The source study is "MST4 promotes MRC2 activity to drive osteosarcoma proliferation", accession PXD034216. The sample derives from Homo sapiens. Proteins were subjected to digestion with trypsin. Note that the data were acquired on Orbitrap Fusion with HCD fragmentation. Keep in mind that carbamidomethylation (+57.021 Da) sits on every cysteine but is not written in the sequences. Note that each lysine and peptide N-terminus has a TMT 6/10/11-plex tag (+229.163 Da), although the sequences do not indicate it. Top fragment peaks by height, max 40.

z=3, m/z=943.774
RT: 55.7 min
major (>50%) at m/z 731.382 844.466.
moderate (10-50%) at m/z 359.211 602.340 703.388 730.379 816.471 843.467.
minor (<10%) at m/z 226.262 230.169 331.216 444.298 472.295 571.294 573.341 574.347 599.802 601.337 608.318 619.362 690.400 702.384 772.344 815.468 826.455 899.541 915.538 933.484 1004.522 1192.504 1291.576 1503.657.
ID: LEFAQDAHGQPDVSAFDFTSMMR
Confidence: 0.90
PTMs: only the fixed ones | Share of listed intensity explained: 9% | Neutral mass: 2828.300 Da
Fragment matches: cleaved tag (230.169), a2 (444.298), b2 (472.295), b8++ (571.294), b9++ (599.802), b3 (619.362), b4 (690.400), y6 (772.344), b6 (933.484), b7 (1004.522), y10 (1192.504), y11 (1291.576), y13 (1503.657)